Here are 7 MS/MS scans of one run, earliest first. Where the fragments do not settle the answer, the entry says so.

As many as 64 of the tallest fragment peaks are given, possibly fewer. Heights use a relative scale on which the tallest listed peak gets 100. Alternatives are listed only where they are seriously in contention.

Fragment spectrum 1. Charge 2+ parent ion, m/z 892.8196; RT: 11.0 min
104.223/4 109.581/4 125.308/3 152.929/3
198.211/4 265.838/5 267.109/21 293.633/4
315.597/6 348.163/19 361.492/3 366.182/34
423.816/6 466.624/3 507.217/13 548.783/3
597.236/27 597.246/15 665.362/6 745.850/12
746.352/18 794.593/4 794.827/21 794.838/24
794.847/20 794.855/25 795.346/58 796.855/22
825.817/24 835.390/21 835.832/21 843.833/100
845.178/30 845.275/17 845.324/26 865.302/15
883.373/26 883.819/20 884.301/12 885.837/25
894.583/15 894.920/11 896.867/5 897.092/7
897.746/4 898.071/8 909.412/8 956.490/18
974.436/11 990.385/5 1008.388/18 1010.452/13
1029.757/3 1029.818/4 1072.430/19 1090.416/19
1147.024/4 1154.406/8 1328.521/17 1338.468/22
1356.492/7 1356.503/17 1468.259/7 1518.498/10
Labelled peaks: nothing assigned
Ranking: no confident match

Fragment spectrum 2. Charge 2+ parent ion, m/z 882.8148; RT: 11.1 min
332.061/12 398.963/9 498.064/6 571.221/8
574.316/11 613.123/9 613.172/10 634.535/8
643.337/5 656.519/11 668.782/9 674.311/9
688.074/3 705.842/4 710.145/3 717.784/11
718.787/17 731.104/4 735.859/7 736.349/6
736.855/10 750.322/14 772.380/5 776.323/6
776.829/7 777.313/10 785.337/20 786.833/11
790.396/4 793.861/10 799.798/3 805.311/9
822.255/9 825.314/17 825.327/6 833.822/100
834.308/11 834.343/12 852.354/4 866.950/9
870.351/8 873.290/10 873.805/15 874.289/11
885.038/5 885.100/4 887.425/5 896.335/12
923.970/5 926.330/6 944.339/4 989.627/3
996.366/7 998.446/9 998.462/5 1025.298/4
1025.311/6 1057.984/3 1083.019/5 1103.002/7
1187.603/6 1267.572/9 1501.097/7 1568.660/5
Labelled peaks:
  574.316 y5+
  870.351 y7+ +ES(+79.97)
  998.462 y8+ +K
  1267.572 y11+ +PDG
  717.784 y12++ +S(+79.97)
  498.064 b3+ +S(+79.97)YS(+79.97)
  710.145 b5+ +PD
  643.337 y6-H3PO4+
  772.380 y7-H3PO4+
  852.354 y7-H2O+
  668.782 y12-H3PO4++
  750.322 y13-H3PO4++
  926.330 b8-H3PO4+
  833.822 precursor-H3PO4++
  873.805 precursor-H2O++
  874.289 precursor-NH3++
Ranking: {"S(+79.97)YS(+79.97)PDGKES(+79.97)PSDKK": 0.65, "SY(+79.97)S(+79.97)PDGKES(+79.97)PSDKK": 0.20, "S(+79.97)Y(+79.97)SPDGKES(+79.97)PSDKK": 0.05}
The site of the modification is ambiguous.
Protein: Matrin-3 (MATR3, P43243) | Location: 596-609 | Taxon: Homo sapiens

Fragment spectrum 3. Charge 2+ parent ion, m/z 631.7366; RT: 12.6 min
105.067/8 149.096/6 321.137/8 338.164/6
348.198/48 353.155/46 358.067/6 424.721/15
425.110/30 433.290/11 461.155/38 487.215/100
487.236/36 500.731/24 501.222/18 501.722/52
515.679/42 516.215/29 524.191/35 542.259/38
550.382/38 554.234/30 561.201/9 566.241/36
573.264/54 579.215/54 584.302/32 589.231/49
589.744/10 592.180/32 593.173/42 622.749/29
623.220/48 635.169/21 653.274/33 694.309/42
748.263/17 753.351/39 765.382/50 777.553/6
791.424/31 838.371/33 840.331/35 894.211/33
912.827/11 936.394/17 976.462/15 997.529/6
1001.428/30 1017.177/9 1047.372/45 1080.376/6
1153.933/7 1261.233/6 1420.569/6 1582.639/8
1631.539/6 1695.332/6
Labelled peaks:
  425.110 y2+ +YY(+79.97)
  1047.372 y7+
  524.191 y7++
  353.155 b3+ +SQH
  516.215 b4+ +Y
  653.274 b5+ +H
  838.371 b7+ +QG
  1001.428 b8+ +Y
  501.222 b8++
  592.180 y4-H2O+
  593.173 y4-NH3+
  515.679 y7-NH3++
  623.220 precursor-NH3++
Ranking: {"SQHYHQGYY(+79.97)": 0.98}
Mods: phosphorylation on Y9 | Elemental formula: C54H68N15O19P | Protein: Heterogeneous nuclear ribonucleoprotein U (HNRNPU, Q00839) | Location: 817-825 | Taxon: Homo sapiens

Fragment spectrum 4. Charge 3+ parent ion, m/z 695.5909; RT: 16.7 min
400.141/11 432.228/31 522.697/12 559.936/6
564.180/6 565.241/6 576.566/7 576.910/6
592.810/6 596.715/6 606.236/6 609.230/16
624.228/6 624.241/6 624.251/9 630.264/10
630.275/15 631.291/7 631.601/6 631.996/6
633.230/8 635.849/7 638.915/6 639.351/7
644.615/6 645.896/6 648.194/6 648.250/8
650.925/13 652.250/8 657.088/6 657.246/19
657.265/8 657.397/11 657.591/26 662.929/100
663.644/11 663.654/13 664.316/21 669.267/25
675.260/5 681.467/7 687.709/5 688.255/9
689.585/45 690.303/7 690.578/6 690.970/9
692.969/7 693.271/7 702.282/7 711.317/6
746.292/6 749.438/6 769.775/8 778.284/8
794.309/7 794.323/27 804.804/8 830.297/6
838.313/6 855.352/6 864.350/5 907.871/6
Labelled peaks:
  432.228 y4+
  624.228 y11++
  702.282 y12++ +R
  794.323 y14++ +PS
  609.230 y16+++ +GT(+79.97)
  657.246 y18+++ +GS
  838.313 b8+
  693.271 y12-H2O++
  864.350 y16-H3PO4++
  907.871 y17-H3PO4++
  400.141 b5-H3PO4+
  522.697 b10-H3PO4++
  778.284 b15-H3PO4++
  662.929 precursor-H3PO4+++
  689.585 precursor-H2O+++
Ranking: {"DGSGT(+79.97)PSRHS(+79.97)LSGSS(+79.97)PGMK": 0.25, "DGSGT(+79.97)PSRHS(+79.97)LS(+79.97)GSSPGMK": 0.25, "DGSGT(+79.97)PSRHSLS(+79.97)GSS(+79.97)PGMK": 0.10, "DGSGT(+79.97)PSRHS(+79.97)LSGS(+79.97)SPGMK": 0.10}
The site of the modification is ambiguous.

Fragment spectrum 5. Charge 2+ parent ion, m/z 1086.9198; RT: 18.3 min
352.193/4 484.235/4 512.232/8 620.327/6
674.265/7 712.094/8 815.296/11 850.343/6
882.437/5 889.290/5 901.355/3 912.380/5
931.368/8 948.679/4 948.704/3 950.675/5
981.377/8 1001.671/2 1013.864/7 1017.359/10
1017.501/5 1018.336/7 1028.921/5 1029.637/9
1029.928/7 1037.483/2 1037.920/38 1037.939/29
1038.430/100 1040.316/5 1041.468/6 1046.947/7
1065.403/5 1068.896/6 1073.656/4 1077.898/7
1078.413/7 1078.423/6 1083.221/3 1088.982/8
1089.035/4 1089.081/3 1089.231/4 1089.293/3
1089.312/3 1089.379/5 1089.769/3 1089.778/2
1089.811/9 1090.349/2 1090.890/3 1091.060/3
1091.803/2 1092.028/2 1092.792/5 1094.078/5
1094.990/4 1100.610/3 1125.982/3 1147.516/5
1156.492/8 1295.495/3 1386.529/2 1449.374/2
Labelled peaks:
  815.296 y6+
  1017.359 y8+ +SD
  352.193 b3+ +TLH
  512.232 b4+ +C(+57.02)
  1041.468 b9+
  1156.492 b10+ +N(+0.98)
  1013.864 b17++
  484.235 a4+
  1037.920 precursor-H3PO4++
  1077.898 precursor-H2O++
  1078.413 precursor-NH3++
Ranking: {"TLHC(+57.02)EGTEIN(+0.98)SDDEQES(+79.97)K": 0.40}

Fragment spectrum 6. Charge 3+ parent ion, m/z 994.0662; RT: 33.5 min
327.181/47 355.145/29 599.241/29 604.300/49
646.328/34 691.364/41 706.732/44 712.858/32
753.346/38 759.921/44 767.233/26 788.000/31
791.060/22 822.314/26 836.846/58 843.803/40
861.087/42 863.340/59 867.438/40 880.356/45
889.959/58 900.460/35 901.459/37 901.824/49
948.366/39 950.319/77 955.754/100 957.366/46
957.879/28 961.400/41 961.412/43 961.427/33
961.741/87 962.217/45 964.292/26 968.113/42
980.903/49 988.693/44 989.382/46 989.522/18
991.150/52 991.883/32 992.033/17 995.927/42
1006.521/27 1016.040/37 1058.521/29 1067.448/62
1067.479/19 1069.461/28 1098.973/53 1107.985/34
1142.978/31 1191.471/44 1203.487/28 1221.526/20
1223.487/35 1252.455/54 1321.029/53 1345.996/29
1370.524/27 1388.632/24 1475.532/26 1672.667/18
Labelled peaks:
  900.460 y8+
  1067.448 y9+ +S(+79.97)
  753.346 y13++
  1672.667 y14+ +S(+79.97)
  836.846 y14++
  880.356 y15++ +S
  1191.471 y21++
  599.241 b6+
  950.319 b9+ +SPS(+79.97)
  1475.532 b14+
  843.803 b16++ +PN
  957.366 b18++ +NL
  1098.973 y20-H3PO4++
  1221.526 y23-H3PO4++
  1203.487 b12-H2O+
  948.366 b18-H2O++
  991.883 b19-H3PO4++
  1252.455 b23-H2O++
  961.412 precursor-H3PO4+++
  901.459 y8+ isotope
  961.741 precursor-H3PO4+++ isotope
Ranking: {"SHSESASPS(+79.97)ALSSS(+79.97)PNNLS(+79.97)PTGWSQPK": 0.15, "SHSESAS(+79.97)PSALSSS(+79.97)PNNLS(+79.97)PTGWSQPK": 0.10, "SHSESAS(+79.97)PSALS(+79.97)SSPNNLS(+79.97)PTGWSQPK": 0.05, "SHSESASPSALS(+79.97)SS(+79.97)PNNLS(+79.97)PTGWSQPK": 0.05}
The site of the modification is ambiguous.

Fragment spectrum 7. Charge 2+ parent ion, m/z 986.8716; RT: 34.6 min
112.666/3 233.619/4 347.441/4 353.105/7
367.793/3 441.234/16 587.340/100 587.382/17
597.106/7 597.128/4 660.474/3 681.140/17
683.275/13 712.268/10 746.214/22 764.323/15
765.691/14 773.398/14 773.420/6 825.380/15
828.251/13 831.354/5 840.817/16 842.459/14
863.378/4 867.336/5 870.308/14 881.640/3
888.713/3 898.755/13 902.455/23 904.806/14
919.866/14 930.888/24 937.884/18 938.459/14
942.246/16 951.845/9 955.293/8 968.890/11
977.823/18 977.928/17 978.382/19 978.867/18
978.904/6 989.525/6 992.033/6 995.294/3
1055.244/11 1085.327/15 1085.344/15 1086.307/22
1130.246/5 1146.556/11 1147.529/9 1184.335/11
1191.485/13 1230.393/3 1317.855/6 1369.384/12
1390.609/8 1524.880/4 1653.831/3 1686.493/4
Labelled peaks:
  587.340 y5+
  773.420 y6+ +W
  902.455 y7+ +E
  1390.609 y11+
  942.246 b8+
  681.140 b6-NH3+
  1369.384 b11-NH3+
  937.884 precursor-H3PO4++
  441.234 PTLE internal
Ranking: {"QDGS(+79.97)DDEDEEWPTLEK": 0.70}

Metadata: Species: Homo sapiens. The sample: strain: HEK293T; material: cell lysate; extract: TiO2 phosphopeptide enrichment. The digesting enzyme was trypsin.